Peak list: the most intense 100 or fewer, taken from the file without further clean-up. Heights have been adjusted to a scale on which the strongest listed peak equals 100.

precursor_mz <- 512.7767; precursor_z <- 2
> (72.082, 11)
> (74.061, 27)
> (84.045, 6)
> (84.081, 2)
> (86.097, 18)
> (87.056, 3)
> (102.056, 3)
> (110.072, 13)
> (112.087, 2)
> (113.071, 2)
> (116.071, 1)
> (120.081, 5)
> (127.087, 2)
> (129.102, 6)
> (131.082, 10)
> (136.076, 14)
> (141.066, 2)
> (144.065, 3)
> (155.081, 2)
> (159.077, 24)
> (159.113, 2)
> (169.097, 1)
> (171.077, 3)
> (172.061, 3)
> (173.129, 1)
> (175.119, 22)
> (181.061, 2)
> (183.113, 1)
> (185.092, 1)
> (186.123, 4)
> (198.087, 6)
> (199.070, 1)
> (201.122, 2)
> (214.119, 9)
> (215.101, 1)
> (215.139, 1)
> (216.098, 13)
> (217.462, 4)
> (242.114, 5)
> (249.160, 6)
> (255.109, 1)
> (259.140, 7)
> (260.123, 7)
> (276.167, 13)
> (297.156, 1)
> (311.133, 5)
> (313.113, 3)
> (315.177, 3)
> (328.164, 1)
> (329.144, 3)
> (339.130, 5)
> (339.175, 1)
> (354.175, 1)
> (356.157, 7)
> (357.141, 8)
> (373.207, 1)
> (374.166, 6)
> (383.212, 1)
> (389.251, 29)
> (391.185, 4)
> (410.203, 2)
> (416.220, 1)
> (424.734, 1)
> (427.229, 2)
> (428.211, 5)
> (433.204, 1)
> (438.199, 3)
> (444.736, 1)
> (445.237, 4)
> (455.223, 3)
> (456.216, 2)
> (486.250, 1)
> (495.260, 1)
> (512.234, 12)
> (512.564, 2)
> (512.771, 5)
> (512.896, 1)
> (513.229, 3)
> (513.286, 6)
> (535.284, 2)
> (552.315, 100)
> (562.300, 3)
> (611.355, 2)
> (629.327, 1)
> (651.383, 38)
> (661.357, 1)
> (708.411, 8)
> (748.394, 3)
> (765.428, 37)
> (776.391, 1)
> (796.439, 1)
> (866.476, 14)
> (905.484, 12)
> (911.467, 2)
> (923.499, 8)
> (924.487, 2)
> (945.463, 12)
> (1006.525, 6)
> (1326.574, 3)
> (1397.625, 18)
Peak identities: y1 = 175.119; y2 = 276.167; y3 = 389.251; y4 = 552.315; y5 = 651.383; y6 = 765.428; y6 2+ = 383.212; y7 = 866.476; y8 = 923.499; b2 = 159.077; b3 = 260.123; b4 = 374.166; y2-NH3 = 259.140; y4-NH3 = 535.284; y6-NH3 = 748.394; y7-H2O 2+ = 424.734; y8-H2O = 905.484; b2-H2O = 141.066; b3-H2O = 242.114; b4-H2O = 356.157; b4-NH3 = 357.141; b5-H2O = 455.223; a1 = 74.061; a2 = 131.082; int(NV-CO) = 186.123; int(TN-H2O) = 198.087; int(NV) = 214.119; int(IT) = 215.139; int(TN) = 216.098; imm(V) = 72.082; imm(L/I) = 86.097; imm(N) = 87.056; imm(R-NH3) = 112.087; imm(Y) = 136.076
Proposed sequence: TGTNVYITR
Assignment confidence: 0.99
Next best: none in contention
Monoisotopic mass: 1023.5349 Da; Precursor error: +3.8 ppm; Backbone bonds with an ion: 8 of 8; Organism: Homo sapiens; Stretches of unproven order: none

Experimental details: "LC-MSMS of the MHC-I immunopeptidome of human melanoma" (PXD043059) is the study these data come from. Organism: Homo sapiens. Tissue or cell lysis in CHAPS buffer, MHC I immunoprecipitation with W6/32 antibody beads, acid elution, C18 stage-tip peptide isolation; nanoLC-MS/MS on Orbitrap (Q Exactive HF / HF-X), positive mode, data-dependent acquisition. Conditions of this sample: extract: MHC class I immunoprecipitated peptides. No protease digestion was performed before the peptides were measured.